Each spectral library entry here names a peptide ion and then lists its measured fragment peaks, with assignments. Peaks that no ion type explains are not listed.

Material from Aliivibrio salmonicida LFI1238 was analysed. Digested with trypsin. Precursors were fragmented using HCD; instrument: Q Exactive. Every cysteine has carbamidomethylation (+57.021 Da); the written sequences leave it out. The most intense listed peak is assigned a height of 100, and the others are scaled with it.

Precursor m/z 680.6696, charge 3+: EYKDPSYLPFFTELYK
147.11	61	y1
310.18	23	y2
392.20	16	y6-17^2
423.26	16	y3
518.23	38	b4-18
522.77	34	y8^2
536.23	14	b4
653.35	19	y5
702.30	20	b6-18
800.42	57	y6
865.37	44	b7-18
883.38	39	b7
947.49	44	y7
1044.54	100	y8
Est. probability: 99%

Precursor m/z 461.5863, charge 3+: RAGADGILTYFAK
112.09	3	imm R-17
120.08	27	imm F
129.10	40	y1-18
130.09	15	y1-17
136.08	29	imm Y
143.12	10	int. GI-28
147.11	26	y1
159.08	4	int. AD-28
171.11	3	int. GI
183.11	2	y3^2
187.07	6	int. AD
187.14	18	int. LT-28
191.12	5	int. FA-28
197.13	5	int. LT-18
200.14	8	y2-18
201.12	6	y2-17
215.14	13	int. LT
218.15	30	y2
219.11	4	int. FA
236.12	3	b5^2
237.12	17	int. TY-28
265.12	17	int. TY
283.14	9	int. YF-28
285.17	3	b3
311.14	7	int. YF
328.21	3	a4
356.20	10	b4
365.22	28	y3
382.18	3	int. YFA
394.17	2	int. TYF-18
412.19	10	int. TYF
453.22	3	b5-18
454.20	5	b5-17
471.23	39	b5
483.22	4	int. TYFA
500.26	8	a6
511.23	4	b6-17
528.25	100	b6
528.28	11	y4
613.34	39	a7
623.32	2	b7-18
629.33	35	y5
641.34	42	b7
724.40	6	y6-18
726.43	3	a8
742.41	24	y6
754.42	4	b8
Est. probability: 99%